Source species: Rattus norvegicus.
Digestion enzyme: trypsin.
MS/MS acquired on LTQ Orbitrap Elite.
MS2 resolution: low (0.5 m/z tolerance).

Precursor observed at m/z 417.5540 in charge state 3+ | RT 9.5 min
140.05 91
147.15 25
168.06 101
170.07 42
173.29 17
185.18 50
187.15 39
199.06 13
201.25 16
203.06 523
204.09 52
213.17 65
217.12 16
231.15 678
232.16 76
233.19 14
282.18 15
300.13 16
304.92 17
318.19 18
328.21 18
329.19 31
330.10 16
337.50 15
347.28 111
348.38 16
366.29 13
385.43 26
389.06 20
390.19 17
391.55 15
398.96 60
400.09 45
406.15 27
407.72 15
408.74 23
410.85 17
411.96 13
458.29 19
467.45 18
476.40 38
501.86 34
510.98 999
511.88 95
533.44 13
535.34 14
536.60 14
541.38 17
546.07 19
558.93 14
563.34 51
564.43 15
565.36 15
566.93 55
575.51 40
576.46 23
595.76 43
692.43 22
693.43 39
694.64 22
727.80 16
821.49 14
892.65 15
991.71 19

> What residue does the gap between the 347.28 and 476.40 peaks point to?
The spacing comes out at 129.12. That corresponds to glutamate (E), residue mass 129.04.

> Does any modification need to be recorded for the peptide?
No, none.

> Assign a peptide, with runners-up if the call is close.
TESIKESESLK [99%]

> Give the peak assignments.
147.15: y1, 347.28: y3, 476.40: y4, 563.34: y5, 692.43: y6, 510.98: y9^2+, 575.51: y10^2+, 231.15: b2, 329.19: y3-H2O, 501.86: y9-H2O^2+, 213.17: b2-H2O, 203.06: a2, 564.43: y5 isotope

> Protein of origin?
Caprin family member 2 (Caprin2, A0ABK0M449), residues 352 to 362.